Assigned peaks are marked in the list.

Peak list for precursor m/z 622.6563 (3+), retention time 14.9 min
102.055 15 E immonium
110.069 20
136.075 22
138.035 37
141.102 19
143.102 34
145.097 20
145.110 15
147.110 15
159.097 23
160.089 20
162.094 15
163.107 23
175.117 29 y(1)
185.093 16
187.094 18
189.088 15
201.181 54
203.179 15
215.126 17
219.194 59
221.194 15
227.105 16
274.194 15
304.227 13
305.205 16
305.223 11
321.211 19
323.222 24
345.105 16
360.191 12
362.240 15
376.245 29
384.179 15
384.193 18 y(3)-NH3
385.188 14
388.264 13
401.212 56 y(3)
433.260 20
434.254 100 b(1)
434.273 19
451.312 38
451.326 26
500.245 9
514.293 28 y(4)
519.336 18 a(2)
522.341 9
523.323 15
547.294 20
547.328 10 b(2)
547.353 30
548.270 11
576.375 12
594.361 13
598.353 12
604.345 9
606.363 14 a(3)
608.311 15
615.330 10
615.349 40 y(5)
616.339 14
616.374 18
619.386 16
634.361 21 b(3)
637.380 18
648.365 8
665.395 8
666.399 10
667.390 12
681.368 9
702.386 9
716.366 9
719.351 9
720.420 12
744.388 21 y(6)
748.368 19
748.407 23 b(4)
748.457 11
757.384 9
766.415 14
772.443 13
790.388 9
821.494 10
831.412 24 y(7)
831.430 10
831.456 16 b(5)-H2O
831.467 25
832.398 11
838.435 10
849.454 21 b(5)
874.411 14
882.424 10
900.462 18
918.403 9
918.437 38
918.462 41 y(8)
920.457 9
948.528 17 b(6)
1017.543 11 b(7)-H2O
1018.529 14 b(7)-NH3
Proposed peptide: (itraq8)-EISNTVSSETLPER
Match confidence: almost certain
Molecular formula: C71[13C]7H132N21[15N]O30
Measured neutral mass: 1864.947 Da

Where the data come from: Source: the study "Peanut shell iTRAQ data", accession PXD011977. The sample originates from Arachis hypogaea. The sample: run type: fraction series; material: shell; extract: high-pH reversed-phase peptide fraction; itraq channels: mixed treatment conditions. enzyme=trypsin. Measurements were performed with TripleTOF 5600 as the instrument.